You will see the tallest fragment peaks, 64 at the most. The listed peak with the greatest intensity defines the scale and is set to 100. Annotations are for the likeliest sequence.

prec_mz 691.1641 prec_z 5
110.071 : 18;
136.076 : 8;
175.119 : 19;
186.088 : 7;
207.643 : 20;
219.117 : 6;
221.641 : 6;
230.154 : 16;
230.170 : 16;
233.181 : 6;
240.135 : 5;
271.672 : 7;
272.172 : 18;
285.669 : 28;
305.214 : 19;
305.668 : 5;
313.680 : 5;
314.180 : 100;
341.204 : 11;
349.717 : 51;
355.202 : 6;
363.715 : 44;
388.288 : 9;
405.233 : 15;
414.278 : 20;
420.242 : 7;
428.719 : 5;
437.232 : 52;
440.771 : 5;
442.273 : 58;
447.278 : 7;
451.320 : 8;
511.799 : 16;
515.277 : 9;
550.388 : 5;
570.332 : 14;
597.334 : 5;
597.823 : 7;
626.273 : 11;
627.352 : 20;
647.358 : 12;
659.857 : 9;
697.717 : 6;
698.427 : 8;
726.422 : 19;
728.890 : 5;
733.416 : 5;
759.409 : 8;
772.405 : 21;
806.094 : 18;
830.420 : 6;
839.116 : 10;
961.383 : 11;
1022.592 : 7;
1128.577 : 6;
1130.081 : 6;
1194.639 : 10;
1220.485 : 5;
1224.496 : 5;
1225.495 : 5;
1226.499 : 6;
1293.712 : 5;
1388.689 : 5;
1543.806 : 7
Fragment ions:
| m/z | ion |
|---|---|
| 175.119 | y(1) +R |
| 447.278 | y(5)++ |
| 1022.592 | y(6) +E |
| 511.799 | y(6)++ |
| 1194.639 | y(8) +GD |
| 597.823 | y(8)++ |
| 1293.712 | y(9) +V |
| 647.358 | y(9)++ |
| 728.890 | y(10)++ +Y |
| 1543.806 | y(11) +S |
| 772.405 | y(11)++ |
| 697.717 | y(13)+++ +K[TMTpro]D |
| 759.409 | y(15)+++ +GQ |
| 442.273 | b(1) +[TMTpro]-H |
| 221.641 | b(1)++ |
| 570.332 | b(2) +Q |
| 285.669 | b(2)++ |
| 627.352 | b(3) +G |
| 314.180 | b(3)++ |
| 726.422 | b(4) +V |
| 363.715 | b(4)++ |
| 437.232 | b(5)++ +M[Oxidation] |
| 515.277 | b(7)++ +VG |
| 305.668 | b(3)-NH3++ |
| 355.202 | b(4)-NH3++ |
| 428.719 | b(5)-NH3++ |
| 414.278 | a(1) |
| 698.427 | a(4) |
| 186.088 | internal QG |
| 733.416 | internal GQK[TMTpro]D |
| 110.071 | H immonium |
| 136.076 | Y immonium |
| 305.214 | intact tag |
Plausible peptides:
1. [TMTpro]-HQGVM[Oxidation]VGM[Oxidation]GQK[TMTpro]DSYVGDEAQSK[TMTpro]R (confidence 99%)
Modified residues: a TMTpro tag on the N-terminus, oxidation on M5, oxidation on M8, a TMTpro tag on K11 and a TMTpro tag on K22
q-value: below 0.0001
Neutral mass: 3450.784 Da
Order not shown by the fragments: V6-G7, G9-Q10, K11-D12, G16-D17, A19-K22

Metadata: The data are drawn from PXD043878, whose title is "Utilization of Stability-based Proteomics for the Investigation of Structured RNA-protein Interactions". The sample originates from Homo sapiens. The sample: strain: LNCaP; material: nuclear lysate. Proteolysis was carried out with trypsin. The spectra come from Orbitrap Exploris 480, and fragmentation was by HCD.